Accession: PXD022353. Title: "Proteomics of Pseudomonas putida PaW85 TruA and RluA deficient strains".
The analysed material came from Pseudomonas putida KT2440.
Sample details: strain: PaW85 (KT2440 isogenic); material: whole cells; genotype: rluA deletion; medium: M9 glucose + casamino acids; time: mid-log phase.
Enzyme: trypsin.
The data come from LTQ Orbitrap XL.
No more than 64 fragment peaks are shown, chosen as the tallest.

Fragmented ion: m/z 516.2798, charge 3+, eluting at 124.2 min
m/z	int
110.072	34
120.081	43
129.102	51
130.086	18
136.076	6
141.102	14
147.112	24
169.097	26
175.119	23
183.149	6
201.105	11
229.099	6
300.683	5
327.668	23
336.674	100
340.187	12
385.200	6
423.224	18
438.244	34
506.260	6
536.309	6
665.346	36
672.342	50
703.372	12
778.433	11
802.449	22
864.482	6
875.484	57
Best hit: ARKNSDPLEIFEK
Confidence in the match: almost certain
Chemical formula: C68H111N19O22; Error: +1.6 ppm; Share of listed intensity explained: 74%; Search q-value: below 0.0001; Organism: Pseudomonas putida; Neutral mass: 1545.818 Da
Peak labels: y1 = 147.11, y3 = 423.22, y4 = 536.31, y5 = 665.35, y6 = 778.43, y7 = 875.48, y7++ = 438.24, b6 = 672.34, b6++ = 336.67, b7++ = 385.20, b9++ = 506.26, y1-H2O = 129.10, y1-NH3 = 130.09, b6-H2O++ = 327.67, int. PLE = 340.19, imm. F = 120.08